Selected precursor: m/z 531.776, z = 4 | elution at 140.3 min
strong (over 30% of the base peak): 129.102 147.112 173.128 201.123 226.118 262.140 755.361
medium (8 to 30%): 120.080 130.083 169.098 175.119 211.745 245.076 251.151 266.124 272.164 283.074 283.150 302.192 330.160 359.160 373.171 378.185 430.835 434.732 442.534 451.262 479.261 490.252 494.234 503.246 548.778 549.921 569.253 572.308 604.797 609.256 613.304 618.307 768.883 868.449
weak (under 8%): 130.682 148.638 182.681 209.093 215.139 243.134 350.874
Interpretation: VDKDLQSLEDILHQVEN[Deamidated]K
Estimated confidence: high
Mods: deamidation on N17; Chemical formula: C91H150N24O34; Protein match: Fibrinogen gamma chain (FGG, P02679); Residues: 62-79; Species: Homo sapiens; Residues the ladder does not order: V1-L8, D10-I11, V15-E16
Assigned peaks:
- y1-H2O, 129.102
- y1, 147.112
- y2, 262.140
- y3-H2O, 373.171
- y6++, 378.185
- y7++, 434.732
- int DILH, 479.261
- y4, 490.252
- int HQVE, 494.234
- y9++, 548.778
- y10-NH3++, 604.797
- y10++, 613.304
- y5, 618.307
- y6, 755.361
- y13-NH3++, 768.883
- y7, 868.449

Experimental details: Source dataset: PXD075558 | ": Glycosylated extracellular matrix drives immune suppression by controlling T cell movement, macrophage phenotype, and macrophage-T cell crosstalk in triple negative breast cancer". Biological source: Homo sapiens. enzyme=trypsin. The peptides were measured on Q Exactive.